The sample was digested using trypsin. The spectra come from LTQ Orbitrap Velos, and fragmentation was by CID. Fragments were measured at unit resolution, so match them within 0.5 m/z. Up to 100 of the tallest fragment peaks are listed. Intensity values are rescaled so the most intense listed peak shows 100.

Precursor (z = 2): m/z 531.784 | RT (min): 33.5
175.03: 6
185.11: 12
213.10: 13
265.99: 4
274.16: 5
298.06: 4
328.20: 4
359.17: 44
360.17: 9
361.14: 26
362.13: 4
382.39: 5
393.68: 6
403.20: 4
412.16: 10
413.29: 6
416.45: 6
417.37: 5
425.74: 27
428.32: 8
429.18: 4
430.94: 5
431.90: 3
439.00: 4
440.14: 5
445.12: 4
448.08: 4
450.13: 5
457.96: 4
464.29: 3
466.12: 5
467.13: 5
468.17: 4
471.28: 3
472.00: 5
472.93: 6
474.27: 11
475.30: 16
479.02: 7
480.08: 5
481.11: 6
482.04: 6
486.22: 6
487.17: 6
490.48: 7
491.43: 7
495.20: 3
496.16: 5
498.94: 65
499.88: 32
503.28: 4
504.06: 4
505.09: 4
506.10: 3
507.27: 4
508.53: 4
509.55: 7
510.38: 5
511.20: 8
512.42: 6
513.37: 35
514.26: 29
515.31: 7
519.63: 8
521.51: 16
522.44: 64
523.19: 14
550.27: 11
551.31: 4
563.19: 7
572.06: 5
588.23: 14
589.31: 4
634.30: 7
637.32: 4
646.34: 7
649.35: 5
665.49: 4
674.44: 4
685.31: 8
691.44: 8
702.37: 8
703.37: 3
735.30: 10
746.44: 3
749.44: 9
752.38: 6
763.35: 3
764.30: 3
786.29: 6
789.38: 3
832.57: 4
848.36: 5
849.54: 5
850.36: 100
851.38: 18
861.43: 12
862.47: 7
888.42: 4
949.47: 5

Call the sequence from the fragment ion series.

With a charge of 2+, the precursor at m/z 531.784 amounts to 1061.553 Da as a neutral molecule.

y ions, from the C-terminus, starting at water plus a proton (19.018):
y1 175.03: +156.01 = R
y2 274.16: +99.13 = V
y3 361.14: +86.98 = S
y4 474.27: +113.13 = L/I
y5 588.23: +113.96 = N
y6 735.30: +147.07 = maybe F, or M(+15.99)
y7 850.36: +115.06 = D
y8 949.47: +99.11 = V
The gap from the last y ion to the whole peptide (MH+) is 113.09, which corresponds to L/I

b ladder from the N-terminus, baseline proton = 1.007:
b2 213.10: +212.09 = possibly D + P, or L/I + V (order not shown)
b3 328.20: +115.10 = D
b(n) 702.37: +374.17 = a stretch that the mass alone does not identify
b(n) 789.38: +87.01 = S
b(n) 888.42: +99.04 = V
What is left from the last b ion to MH+ less water: 156.13 = R

The steps fix LVD[147.07]NLSVR, where a mass stands for residues that they leave open. I and L are not distinguished.

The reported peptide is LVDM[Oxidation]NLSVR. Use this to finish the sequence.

147.07: M[Oxidation], 147.035 by calculation
The peptide's calculated mass is 1061.554 Da.

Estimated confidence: 99%
Annotated peaks:
mz,ion
175.03,y1
185.11,a2
213.10,b2
274.16,y2
328.20,b3
359.17,y6-H2O^2+
361.14,y3
362.13,y3 isotope
425.74,y7^2+
474.27,y4
475.30,y8^2+ or b4
522.44,precursor-H2O^2+
588.23,y5
685.31,b6-NH3
702.37,b6
703.37,b6 isotope
735.30,y6
789.38,b7
850.36,y7
851.38,y7 isotope
888.42,b8
949.47,y8